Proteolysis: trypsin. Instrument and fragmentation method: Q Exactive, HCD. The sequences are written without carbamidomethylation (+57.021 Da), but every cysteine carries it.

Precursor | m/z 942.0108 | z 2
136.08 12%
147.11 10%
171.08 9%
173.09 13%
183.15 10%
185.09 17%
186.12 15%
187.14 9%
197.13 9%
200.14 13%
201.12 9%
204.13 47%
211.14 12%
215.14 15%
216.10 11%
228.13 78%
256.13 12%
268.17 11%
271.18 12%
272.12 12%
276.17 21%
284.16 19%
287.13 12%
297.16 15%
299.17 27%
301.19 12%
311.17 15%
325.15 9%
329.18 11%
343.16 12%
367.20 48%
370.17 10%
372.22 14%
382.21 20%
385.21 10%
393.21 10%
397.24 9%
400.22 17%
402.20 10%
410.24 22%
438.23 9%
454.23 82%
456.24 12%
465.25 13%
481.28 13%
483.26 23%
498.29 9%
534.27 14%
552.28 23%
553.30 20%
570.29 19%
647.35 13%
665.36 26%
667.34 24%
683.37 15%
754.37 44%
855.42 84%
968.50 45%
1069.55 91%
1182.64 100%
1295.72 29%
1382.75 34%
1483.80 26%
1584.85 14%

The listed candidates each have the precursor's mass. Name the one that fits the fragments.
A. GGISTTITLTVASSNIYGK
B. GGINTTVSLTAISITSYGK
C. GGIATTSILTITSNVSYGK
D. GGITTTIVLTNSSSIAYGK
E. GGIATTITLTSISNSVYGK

The answer is C. Matched b and y ions stand at 4 for A, 5 for B, 18 for C, 6 for D and 12 for E.

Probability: 0.99
Annotation: 136.08: immonium Y; 147.11: y1; 173.09: int. AT; 186.12: y2-18; 187.14: int. LT-28; 197.13: int. LT-18; 200.14: a3; 201.12: int. SI; 204.13: y2; 215.14: int. LT; 228.13: b3; 271.18: a4; 299.17: b4; 367.20: y3; 372.22: a5; 382.21: b5-18; 400.22: b5; 402.20: int. TSNV; 454.23: y4; 483.26: b6-18; 553.30: y5; 570.29: b7-18; 667.34: y6; 683.37: b8-18; 754.37: y7; 855.42: y8; 968.50: y9; 1069.55: y10; 1182.64: y11; 1295.72: y12; 1382.75: y13; 1483.80: y14; 1584.85: y15